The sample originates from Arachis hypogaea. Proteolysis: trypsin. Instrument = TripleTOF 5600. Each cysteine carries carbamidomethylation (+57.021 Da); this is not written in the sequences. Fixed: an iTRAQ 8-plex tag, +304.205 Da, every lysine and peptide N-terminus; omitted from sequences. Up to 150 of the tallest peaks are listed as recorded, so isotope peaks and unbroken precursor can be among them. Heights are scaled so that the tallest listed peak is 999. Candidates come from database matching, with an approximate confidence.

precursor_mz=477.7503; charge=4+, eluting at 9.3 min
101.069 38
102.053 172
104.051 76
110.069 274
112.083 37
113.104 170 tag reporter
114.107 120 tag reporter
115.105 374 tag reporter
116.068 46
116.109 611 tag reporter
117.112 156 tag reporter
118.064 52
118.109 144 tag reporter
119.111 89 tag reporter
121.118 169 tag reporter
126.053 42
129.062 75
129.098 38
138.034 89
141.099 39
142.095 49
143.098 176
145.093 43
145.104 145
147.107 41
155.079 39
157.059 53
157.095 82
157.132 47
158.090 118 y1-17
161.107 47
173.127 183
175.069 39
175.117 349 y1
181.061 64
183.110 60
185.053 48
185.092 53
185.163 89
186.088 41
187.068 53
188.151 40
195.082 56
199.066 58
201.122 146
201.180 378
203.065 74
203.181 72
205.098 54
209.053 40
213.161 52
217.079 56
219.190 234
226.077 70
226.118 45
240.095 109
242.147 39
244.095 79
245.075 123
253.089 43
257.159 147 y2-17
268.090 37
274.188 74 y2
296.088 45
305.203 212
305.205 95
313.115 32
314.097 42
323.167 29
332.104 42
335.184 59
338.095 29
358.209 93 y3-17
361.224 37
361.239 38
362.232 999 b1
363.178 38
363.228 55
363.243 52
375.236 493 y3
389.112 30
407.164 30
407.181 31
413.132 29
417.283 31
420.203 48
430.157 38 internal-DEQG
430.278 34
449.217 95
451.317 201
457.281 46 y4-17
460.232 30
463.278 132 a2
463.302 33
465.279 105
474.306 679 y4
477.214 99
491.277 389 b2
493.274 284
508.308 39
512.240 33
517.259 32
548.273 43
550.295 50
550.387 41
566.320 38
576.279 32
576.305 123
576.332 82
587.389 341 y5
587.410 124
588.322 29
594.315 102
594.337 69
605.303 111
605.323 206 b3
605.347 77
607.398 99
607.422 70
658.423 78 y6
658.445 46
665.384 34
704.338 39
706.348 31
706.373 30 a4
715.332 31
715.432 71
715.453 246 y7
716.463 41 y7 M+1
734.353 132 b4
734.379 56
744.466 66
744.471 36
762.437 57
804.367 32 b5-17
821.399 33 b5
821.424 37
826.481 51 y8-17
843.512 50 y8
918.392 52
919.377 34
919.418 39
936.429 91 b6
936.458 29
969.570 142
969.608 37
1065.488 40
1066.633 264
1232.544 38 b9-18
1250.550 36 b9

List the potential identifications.
GENESDEQGAIVTVR [high, 99%]

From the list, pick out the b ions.
b1, b2, b3, b4, b5, b6 and b9.

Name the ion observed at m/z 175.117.
It is y1 at m/z 175.117: the last residue (R), charge 1+.

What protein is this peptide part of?
Cupin type-1 domain-containing protein (Ahy_B06g081740, A0A444YLX0), residues 320 to 334 (shared; other genes: 4).